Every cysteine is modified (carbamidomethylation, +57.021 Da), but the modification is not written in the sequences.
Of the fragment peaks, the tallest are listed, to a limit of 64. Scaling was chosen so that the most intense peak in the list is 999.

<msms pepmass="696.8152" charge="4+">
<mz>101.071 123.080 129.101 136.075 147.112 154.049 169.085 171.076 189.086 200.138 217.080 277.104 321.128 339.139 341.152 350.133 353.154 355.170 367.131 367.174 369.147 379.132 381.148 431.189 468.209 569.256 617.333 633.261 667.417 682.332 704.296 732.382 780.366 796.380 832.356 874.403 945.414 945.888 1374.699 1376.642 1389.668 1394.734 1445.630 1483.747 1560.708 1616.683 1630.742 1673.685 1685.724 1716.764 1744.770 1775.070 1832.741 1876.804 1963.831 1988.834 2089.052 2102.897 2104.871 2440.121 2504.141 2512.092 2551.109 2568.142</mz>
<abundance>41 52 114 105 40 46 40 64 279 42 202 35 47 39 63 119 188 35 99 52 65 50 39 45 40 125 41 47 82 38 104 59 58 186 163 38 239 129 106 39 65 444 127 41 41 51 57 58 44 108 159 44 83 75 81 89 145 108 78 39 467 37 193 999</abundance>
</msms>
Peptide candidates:
- SEGFDTYRCDRNLAM(+15.99)GVNLTSM(+15.99)SK 90%
Molecular formula: C113H182N34O42S3 | Theoretical neutral mass: 2783.2313 Da | Error: +0.1 ppm | Share of listed intensity explained: 45% | Bonds covered: 9 of 23 | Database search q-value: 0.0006 | Observed mass: 2783.232 Da | Residues whose order the peaks leave open: S1-E2, G3-A14, G16-V17, S21-M22
Explained peaks: 129.101 (y_1-H2O+), 136.075 (imm. Y), 147.112 (y_1+), 189.086 (a_2+), 217.080 (b_2+), 468.209 (y_4+), 569.256 (y_5+), 682.332 (y_6+), 732.382 (y_7-CH4SO+), 796.380 (y_7+), 1685.724 (b_14+), 1832.741 (b_15+), 1988.834 (b_17+), 2102.897 (b_18+), 2504.141 (y_22-CH4SO+), 2551.109 (b_22+), 2568.142 (y_22+)

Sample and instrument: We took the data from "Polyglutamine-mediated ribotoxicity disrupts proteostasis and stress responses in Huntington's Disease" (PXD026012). Organisms in this study: Homo sapiens and Mus musculus. Experimental condition: method: HCD, Orbitrap MS/MS peak list (MaxQuant). The protein sample was treated with trypsin for digestion. Fragment m/z values are singly charged equivalents where a charge could be assigned, and as recorded otherwise.